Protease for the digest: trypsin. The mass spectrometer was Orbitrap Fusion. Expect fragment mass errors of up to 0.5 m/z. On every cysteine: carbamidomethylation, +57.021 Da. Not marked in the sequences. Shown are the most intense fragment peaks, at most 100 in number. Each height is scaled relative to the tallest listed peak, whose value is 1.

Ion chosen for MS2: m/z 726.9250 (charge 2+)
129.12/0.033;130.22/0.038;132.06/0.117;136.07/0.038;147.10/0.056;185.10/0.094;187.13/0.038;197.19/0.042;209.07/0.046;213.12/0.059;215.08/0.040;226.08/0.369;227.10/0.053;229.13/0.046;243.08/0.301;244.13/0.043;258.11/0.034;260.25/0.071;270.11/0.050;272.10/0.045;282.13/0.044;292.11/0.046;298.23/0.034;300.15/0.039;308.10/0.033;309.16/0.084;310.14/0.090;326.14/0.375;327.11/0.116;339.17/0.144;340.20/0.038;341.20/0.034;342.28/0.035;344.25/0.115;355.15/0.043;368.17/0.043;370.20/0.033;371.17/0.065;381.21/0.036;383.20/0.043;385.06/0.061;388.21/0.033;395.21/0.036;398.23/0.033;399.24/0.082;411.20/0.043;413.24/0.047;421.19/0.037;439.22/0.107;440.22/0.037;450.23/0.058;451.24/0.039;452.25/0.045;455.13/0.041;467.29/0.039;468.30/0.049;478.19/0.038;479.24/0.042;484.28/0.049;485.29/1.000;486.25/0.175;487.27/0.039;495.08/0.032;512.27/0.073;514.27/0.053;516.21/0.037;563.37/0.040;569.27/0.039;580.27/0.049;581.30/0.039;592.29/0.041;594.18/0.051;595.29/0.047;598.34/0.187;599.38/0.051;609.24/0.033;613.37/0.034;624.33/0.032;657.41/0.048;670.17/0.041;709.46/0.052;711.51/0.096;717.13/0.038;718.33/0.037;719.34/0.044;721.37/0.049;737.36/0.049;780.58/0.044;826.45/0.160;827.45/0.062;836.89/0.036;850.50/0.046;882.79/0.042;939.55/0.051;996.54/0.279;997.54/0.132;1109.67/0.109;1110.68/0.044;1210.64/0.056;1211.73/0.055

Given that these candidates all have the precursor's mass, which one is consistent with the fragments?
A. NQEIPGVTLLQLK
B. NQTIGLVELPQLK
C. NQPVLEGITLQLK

(B)
Matching the b and y ions to the spectrum gives 7 for A, 14 for B and 9 for C.

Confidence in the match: almost certain
Ion assignments:
mz,ion
129.12,y1-H2O
147.10,y1
215.08,a2
226.08,b2-NH3
243.08,b2
260.25,y2
326.14,b3-H2O
344.25,b3
370.20,y3-H2O
371.17,y3-NH3
388.21,y3
439.22,b4-H2O
467.29,y4-H2O
468.30,y4-NH3
485.29,y4
514.27,b5
598.34,y5
609.24,b6-H2O
826.45,y7
939.55,y8
996.54,y9
997.54,y9 M+1
1109.67,y10
1110.68,y10 M+1
1210.64,y11